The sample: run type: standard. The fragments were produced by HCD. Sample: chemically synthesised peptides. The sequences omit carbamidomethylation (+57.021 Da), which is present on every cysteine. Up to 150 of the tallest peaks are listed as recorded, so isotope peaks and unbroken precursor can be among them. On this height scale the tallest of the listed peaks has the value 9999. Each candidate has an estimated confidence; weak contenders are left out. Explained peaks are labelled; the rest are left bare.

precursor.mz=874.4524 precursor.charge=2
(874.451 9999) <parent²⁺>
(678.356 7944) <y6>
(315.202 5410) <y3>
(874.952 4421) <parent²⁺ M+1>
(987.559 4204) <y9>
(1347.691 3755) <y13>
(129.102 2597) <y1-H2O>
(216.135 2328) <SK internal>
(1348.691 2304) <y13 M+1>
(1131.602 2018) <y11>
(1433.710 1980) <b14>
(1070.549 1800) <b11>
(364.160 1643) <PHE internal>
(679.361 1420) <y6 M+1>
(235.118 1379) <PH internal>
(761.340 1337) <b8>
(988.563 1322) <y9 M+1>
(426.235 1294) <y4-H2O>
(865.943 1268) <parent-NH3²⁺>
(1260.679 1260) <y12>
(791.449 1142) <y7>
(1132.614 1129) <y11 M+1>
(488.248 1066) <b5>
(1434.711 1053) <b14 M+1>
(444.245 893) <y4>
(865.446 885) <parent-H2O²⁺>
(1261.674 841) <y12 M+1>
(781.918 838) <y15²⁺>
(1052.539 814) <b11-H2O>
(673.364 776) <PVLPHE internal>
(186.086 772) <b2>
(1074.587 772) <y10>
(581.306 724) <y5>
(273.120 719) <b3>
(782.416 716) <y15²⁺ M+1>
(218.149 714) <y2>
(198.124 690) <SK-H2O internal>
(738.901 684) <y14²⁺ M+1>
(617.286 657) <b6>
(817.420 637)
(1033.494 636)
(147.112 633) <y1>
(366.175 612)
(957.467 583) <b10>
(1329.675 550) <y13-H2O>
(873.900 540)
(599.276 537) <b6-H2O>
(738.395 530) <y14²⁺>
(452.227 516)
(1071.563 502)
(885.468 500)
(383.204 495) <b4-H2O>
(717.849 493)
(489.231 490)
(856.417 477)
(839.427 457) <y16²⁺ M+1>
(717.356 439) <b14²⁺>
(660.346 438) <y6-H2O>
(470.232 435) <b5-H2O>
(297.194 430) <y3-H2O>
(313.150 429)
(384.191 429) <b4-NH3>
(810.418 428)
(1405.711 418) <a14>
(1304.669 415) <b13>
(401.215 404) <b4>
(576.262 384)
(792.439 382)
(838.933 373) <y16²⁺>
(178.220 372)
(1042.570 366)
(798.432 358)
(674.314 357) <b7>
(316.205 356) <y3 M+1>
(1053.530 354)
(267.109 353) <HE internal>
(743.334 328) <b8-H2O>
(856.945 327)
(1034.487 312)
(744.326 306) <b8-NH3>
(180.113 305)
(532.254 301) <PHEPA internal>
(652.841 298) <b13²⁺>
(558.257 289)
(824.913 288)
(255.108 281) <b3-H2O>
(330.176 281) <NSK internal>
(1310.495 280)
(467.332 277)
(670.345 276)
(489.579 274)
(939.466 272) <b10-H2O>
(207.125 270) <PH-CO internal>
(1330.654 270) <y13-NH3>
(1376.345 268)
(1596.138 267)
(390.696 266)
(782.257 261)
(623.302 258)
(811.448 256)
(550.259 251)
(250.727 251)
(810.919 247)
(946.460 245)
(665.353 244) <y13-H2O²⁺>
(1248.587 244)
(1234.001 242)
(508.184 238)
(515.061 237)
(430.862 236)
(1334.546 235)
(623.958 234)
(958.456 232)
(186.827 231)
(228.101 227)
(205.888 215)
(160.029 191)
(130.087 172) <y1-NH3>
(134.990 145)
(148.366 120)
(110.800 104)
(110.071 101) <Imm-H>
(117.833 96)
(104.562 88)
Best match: ANSKSEGSPVLPHEPAK (99%)
Elemental formula: C75H122N22O26
Precursor error: +0.1 ppm
Explained intensity: 84%
Neutral mass: 1746.890 Da
Order taken from the database: P9-V10